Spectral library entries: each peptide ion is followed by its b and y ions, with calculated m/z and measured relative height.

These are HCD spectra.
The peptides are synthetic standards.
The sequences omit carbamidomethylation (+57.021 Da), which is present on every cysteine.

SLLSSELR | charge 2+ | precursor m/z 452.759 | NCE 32
175.119 22 y1
201.123 58 b2
288.203 22 y2
314.207 3 b3
417.246 3 y3
504.278 22 y4
591.310 89 y5
704.394 100 y6

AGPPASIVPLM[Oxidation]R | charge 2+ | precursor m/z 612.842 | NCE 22
226.119 5 b3
323.171 2 b4
394.208 6 b5
481.241 3 b6
532.291 20 y4
548.813 100 y10++
577.324 5 y11++
594.325 6 b7
631.360 10 y5
693.393 11 b8
744.444 4 y6
831.476 6 y7
902.513 2 y8
999.566 11 y9

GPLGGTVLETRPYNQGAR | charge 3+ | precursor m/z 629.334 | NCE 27
155.081 23 b2
175.119 2 y1
268.166 8 b3
325.187 4 b4
483.256 1 b6
531.776 6 y9++
596.297 4 y10++
652.839 14 y11++
702.373 9 y12++
752.897 8 y13++
781.408 26 y14++
805.395 2 y7
809.918 100 y15++
866.460 40 y16++

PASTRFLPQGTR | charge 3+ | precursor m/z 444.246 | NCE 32
169.097 6 b2
175.119 6 y1
257.143 3 b5++
279.653 5 y5++
330.677 4 b6++
333.188 5 y3
387.219 2 b7++
461.247 4 y4
487.780 1 y8++
513.278 2 b5
538.304 4 y9++
558.299 26 y5
581.820 57 y10++
617.339 100 y11++
660.346 4 b6
671.383 3 y6
773.430 5 b7
818.452 5 y7

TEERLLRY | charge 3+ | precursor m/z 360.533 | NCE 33
182.081 15 y1
231.098 11 b2
338.182 14 y2
360.729 31 y5++
425.251 78 y6++
451.266 22 y3
489.772 100 y7++
564.350 26 y4

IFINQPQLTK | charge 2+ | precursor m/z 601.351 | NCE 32
147.113 6 y1
248.160 10 y2
261.160 69 b2
361.245 12 y3
374.244 4 b3
414.732 2 y7++
471.274 3 y8++
488.287 2 b4
489.303 4 y4
544.809 2 y9++
586.356 100 y5
616.345 3 b5
714.414 9 y6
828.457 65 y7
941.541 61 y8
1088.610 18 y9

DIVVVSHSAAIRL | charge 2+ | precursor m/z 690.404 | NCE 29
132.102 3 y1
229.118 66 b2
288.203 7 y2
328.187 100 b3
384.230 7 y7++
427.255 62 b4
427.746 14 y8++
472.324 7 y4
477.280 28 y9++
526.324 10 b5
526.814 41 y10++
543.361 10 y5
576.348 41 y11++
613.356 3 b6
624.857 10 b12++
630.393 31 y6
632.890 3 y12++
767.452 38 y7
837.446 7 b8
854.484 100 y8
953.553 76 y9
1052.621 48 y10
1151.690 14 y11

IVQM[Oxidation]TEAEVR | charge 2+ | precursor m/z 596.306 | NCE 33
175.119 27 y1
213.160 46 b2
274.187 61 y2
341.218 26 b3
352.682 4 y6++
403.230 23 y3
426.200 3 y7++
474.267 66 y4
488.254 4 b4
490.229 31 y8++
539.763 11 y9++
603.310 47 y5
704.357 100 y6
851.393 73 y7
979.451 73 y8
1078.520 10 y9

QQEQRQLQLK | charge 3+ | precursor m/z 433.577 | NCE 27
147.113 33 y1
251.173 1 y4++
257.124 4 b2
260.197 23 y2
335.667 4 b5++
386.167 3 b3
388.255 12 y3
393.253 63 y6++
399.696 1 b6++
456.238 6 b7++
457.283 89 y7++
501.340 13 y4
520.268 3 b8++
521.804 100 y8++
576.810 12 b9++
585.833 19 y9++
629.398 5 y5
670.327 1 b5

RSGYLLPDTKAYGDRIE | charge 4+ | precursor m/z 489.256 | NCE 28
148.060 4 y1
289.158 2 b5++
417.246 2 y3
422.210 42 y11+++
459.905 1 y12+++
464.225 20 b4
476.248 2 y8++
513.260 3 b14+++
526.772 15 y9++
532.273 1 y4
577.309 77 b5
584.286 10 y10++
589.294 7 y5
632.812 100 y11++
689.354 4 y12++
690.393 13 b6
752.357 8 y6
823.394 10 y7
951.489 2 y8
1052.537 2 y9

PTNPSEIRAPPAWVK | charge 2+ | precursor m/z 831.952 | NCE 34
147.113 77 y1
199.108 18 b2
246.181 73 y2
313.151 59 b3
432.261 18 y3
532.280 9 b10++
616.325 41 b12++
675.880 41 y12++
697.403 36 y6
709.365 36 b13++
732.902 18 y13++
768.440 45 y7
783.425 18 y14++
895.463 32 b8
924.541 18 y8
966.500 32 b9
1037.625 45 y9
1231.643 50 b12
1350.753 100 y12
1417.722 32 b13
1464.796 14 y13
1516.791 9 b14

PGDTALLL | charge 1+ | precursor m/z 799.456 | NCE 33
155.081 5 b2
245.186 4 y2
270.108 100 b3
371.156 34 b4
442.193 78 b5
555.277 92 b6
668.361 35 b7

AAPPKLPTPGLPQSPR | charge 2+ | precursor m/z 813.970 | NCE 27
578.366 11 b6
584.315 2 y5
694.406 3 y13++
742.933 100 y14++
778.451 2 y15++
851.473 2 y8
1049.574 31 y10
1162.658 6 y11
1387.806 5 y13

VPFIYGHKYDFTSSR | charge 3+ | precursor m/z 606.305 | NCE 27
197.128 17 b2
344.197 7 b3
349.183 2 y3
450.231 7 y4
457.281 5 b4
471.763 5 b8++
502.246 12 y8++
553.295 2 b9++
570.775 10 y9++
597.299 21 y5
599.286 17 y10++
610.809 5 b10++
680.818 55 y11++
712.326 14 y6
737.360 60 y12++
810.894 100 y13++
859.420 62 y14++
875.389 26 y7
1003.484 5 y8